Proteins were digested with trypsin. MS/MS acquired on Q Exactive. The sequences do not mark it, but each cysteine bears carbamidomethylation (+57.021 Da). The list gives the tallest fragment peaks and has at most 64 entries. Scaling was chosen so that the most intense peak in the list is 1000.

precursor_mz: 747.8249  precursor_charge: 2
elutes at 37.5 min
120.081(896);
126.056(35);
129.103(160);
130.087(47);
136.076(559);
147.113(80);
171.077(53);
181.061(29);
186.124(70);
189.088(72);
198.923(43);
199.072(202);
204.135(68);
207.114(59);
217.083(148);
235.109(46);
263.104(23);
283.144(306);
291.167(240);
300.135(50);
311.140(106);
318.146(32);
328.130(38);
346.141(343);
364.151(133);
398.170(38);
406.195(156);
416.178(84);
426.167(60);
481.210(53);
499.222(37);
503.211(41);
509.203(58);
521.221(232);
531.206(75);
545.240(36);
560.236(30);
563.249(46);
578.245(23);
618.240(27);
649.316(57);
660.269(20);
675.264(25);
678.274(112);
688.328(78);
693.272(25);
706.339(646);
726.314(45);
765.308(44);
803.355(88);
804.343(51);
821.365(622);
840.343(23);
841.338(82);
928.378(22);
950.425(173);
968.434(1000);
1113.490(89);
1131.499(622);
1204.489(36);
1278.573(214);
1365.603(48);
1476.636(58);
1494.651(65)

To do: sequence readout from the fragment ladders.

Precursor neutral mass is 1493.635 Da (m/z 747.8249, charge state 2+).

Series: y; read from: C-terminus; start: water plus a proton (19.018):
y1 147.113: +128.095 = K
y2 204.135: +57.022 = G
y3 291.167: +87.032 = S
y4 406.195: +115.028 = D
y5 521.221: +115.026 = D
y6 649.316: +128.095 = K
y7 706.339: +57.023 = G
y8 821.365: +115.026 = D
y9 968.434: +147.069 = F
y10 1131.499: +163.065 = Y
y11 1278.573: +147.074 = F
y12 1365.603: +87.030 = S
Subtracting the last y ion from MH+: 129.04 = E

b series, read from the N-terminus, beginning at a proton (1.007):
b2 217.083: +216.076 = a gap that may be D + T, or E + S (this step gives no order)
b3 364.151: +147.068 = F
b ion 1204.489: +840.338 = an unread stretch
(MH+ - H2O) less the final b ion: 272.14 = an unread stretch

The match is ESFYFDGKDDSGK (calculated mass 1493.631 Da).

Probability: 99%
Annotation: y9 968.434; immonium F 120.081; y7 706.339; y8 821.365; y10 1131.499; immonium Y 136.076; b3-18 346.141; internal-FY-28 283.144; y3 291.167; y5 521.221; y11 1278.573; b2-18 199.072; y9-18 950.425; y1-18 129.103; y4 406.195; b2 217.083; b3 364.151; internal-FY 311.140; y10-18 1113.490; y8-18 803.355; internal-DGKD 416.178; y1 147.113; y7-18 688.328; a2 189.088; y2-18 186.124; y2 204.135; parent 1494.651; internal-YFD 426.167; internal-SF-28 207.114; b4-18 509.203; y6 649.316; y8-17 804.343; y12 1365.603; y1-17 130.087; internal-SF 235.109; y5-18 503.211; internal-SFY 398.170; b10 1204.489; internal-SFYF 545.240; internal-FD 263.104